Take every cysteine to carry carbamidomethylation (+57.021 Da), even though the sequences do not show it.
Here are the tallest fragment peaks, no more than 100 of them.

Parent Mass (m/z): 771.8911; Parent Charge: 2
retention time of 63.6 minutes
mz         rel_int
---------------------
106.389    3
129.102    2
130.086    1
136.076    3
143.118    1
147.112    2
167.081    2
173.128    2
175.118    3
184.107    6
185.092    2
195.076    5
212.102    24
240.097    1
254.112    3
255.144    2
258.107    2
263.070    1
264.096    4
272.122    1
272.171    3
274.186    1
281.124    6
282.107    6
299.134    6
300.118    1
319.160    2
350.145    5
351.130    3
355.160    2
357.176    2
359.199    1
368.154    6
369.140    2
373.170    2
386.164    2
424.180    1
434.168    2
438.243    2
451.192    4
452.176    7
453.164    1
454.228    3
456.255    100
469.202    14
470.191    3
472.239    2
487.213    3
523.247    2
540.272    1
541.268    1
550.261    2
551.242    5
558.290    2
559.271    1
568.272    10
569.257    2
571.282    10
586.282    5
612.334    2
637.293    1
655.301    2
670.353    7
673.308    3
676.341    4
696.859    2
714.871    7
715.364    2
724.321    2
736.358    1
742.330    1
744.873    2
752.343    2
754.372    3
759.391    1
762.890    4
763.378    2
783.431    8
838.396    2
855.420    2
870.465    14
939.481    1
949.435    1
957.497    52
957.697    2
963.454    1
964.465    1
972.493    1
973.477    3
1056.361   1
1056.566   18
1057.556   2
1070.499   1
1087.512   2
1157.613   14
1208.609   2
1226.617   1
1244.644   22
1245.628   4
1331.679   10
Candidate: NPSSTVSSLVDPSPR (0.99)
Cleavages seen: 14 of 14
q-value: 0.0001
Organism: Marchantia polymorpha
Neutral mass: 1541.768 Da
Explained peaks: 175.118 [y1]; 272.171 [y2]; 359.199 [y3]; 456.255 [y4]; 571.282 [y5]; 670.353 [y6]; 783.431 [y7]; 870.465 [y8]; 957.497 [y9]; 1056.566 [y10]; 1157.613 [y11]; 1244.644 [y12]; 1331.679 [y13]; 714.871 [y14++]; 212.102 [b2]; 299.134 [b3]; 386.164 [b4]; 487.213 [b5]; 586.282 [b6]; 673.308 [b7]; 972.493 [b10]; 255.144 [y2-NH3]; 438.243 [y4-H2O]; 939.481 [y9-H2O]; 195.076 [b2-NH3]; 281.124 [b3-H2O]; 282.107 [b3-NH3]; 368.154 [b4-H2O]; 369.140 [b4-NH3]; 469.202 [b5-H2O]; 470.191 [b5-NH3]; 568.272 [b6-H2O]; 569.257 [b6-NH3]; 655.301 [b7-H2O]; 742.330 [b8-H2O]; 855.420 [b9-H2O]; 1070.499 [b11-NH3]; 184.107 [a2]; 558.290 [a6]; 762.890 [precursor-H2O++]; 763.378 [precursor-NH3++]; 167.081 [internal-PS-H2O]; 185.092 [internal-PS]; 254.112 [internal-PSS-H2O]; 272.122 [internal-PSS]; 300.118 [internal-DPS]; 373.170 [internal-PSST]; 472.239 [internal-PSSTV]; 559.271 [internal-PSSTVS]

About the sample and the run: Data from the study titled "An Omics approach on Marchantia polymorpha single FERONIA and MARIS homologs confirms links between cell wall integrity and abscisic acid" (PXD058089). Material from Marchantia polymorpha was analysed. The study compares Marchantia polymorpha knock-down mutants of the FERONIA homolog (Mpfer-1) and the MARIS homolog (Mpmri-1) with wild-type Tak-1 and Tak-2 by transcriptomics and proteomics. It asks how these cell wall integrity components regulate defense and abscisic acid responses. The sample was digested using trypsin. The mass spectrometer used was Q Exactive Plus, with HCD as the fragmentation method.